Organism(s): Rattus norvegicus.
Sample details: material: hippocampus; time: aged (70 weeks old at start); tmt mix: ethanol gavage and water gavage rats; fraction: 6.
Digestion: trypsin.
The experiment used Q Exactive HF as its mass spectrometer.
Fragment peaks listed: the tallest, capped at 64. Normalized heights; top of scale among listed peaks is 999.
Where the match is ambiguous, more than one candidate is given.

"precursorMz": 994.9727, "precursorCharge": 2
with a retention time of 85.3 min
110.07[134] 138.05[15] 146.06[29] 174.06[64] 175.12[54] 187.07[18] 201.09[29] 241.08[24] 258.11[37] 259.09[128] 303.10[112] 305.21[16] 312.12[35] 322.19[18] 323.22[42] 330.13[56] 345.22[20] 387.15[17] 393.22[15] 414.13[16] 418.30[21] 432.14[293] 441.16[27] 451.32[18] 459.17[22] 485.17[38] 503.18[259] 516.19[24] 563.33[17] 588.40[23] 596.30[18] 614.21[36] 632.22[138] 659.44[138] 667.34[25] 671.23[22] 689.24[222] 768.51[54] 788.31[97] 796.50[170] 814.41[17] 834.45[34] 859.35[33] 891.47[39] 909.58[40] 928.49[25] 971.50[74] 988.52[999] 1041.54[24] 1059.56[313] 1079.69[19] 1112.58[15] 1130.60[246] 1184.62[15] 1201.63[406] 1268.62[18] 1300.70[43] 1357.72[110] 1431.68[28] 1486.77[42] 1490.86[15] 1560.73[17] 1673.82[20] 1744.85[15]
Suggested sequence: (ac)-MEEAEGVAAAPGPSSGLAFR
Confidence in the match: high
PTMs: acetylation on the N-terminus | Molecular formula: C85H133N23O30S | Monoisotopic mass: 1987.9309 Da | Share of listed intensity explained: 81% | Protein: Fam134c protein (Retreg3, B2GV94) | Protein's organism: Rattus norvegicus | Residues the ladder does not order: P13-S15, G16-L17
Fragment annotation: 146.06 -> a1+; 174.06 -> b1+; 175.12 -> y1+; 187.07 -> internal-EG; 201.09 -> internal-EA; 241.08 -> internal-EE-H2O; 258.11 -> internal-AEG; 259.09 -> internal-EE; 303.10 -> b2+; 312.12 -> internal-EEA-H2O; 322.19 -> y2+; 330.13 -> internal-EEA; 387.15 -> internal-EAEG; 393.22 -> y3+; 414.13 -> b3-H2O+; 432.14 -> b3+; 459.17 -> internal-EEAE; 485.17 -> b4-H2O+; 503.18 -> b4+; 563.33 -> y5+; 614.21 -> b5-H2O+; 632.22 -> b5+; 671.23 -> b6-H2O+; 689.24 -> b6+; 788.31 -> b7+; 834.45 -> y8+; 859.35 -> b8+; 891.47 -> y9+; 971.50 -> y10-NH3+; 988.52 -> y10+; 1041.54 -> y11-H2O+; 1059.56 -> y11+; 1112.58 -> y12-H2O+; 1130.60 -> y12+; 1184.62 -> y13-NH3+; 1201.63 -> y13+; 1300.70 -> y14+; 1357.72 -> y15+; 1486.77 -> y16+